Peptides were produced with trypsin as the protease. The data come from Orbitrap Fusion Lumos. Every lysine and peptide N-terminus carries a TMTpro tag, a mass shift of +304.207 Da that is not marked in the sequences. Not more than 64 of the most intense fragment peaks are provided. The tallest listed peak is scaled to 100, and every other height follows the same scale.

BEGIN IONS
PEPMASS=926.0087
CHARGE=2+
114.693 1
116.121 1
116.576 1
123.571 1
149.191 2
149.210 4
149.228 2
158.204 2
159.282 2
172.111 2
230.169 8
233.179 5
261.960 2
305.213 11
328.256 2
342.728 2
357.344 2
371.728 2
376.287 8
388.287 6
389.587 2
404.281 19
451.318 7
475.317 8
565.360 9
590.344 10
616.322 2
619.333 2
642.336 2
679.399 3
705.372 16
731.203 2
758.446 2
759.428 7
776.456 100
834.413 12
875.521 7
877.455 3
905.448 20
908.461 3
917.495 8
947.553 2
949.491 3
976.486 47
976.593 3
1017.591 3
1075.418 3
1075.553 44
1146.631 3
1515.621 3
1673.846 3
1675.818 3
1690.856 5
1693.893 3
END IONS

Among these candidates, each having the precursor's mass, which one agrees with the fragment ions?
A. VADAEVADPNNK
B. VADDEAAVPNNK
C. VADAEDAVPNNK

B. For the b and y ions, the match counts are 8 for A, 15 for B and 11 for C.

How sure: 0.99
Peak labels:
776.456	y4
976.486	b7
1075.553	b8
905.448	b6
404.281	b1
705.372	b4
834.413	b5
305.213	whole tag
590.344	b3
565.360	y2
376.287	a1
475.317	b2
917.495	p-NH3(2+)
759.428	y4-NH3
875.521	y5
451.318	y1
679.399	y3
1146.631	y8
1017.591	y7
877.455	a6
758.446	y4-H2O